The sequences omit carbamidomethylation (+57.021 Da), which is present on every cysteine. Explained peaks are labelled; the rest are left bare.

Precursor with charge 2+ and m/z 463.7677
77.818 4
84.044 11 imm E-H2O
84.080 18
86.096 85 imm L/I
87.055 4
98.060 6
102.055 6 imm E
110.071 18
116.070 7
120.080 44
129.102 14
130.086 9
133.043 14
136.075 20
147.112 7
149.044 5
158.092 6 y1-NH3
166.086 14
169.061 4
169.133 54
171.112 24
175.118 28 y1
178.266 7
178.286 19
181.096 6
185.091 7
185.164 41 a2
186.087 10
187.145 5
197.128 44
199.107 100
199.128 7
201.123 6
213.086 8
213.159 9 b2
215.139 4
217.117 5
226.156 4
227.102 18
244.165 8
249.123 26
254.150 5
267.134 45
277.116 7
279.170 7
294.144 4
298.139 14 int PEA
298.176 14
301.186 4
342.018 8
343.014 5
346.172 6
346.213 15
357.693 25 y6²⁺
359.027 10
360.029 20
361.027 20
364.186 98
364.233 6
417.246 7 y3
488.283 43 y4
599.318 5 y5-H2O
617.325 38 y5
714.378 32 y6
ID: VLPEALER [99%]
Modifications: none | Precursor error: -2.6 ppm | Backbone bonds with an ion: 5 of 7 | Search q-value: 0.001

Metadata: Sample species: Homo sapiens. Conditions of this sample: material: conditioned medium; strain: leader subpopulation. enzyme=trypsin. The fragmentation method was HCD, and the measurements were made on Thermo Orbitrap Fusion Lumos Tribrid.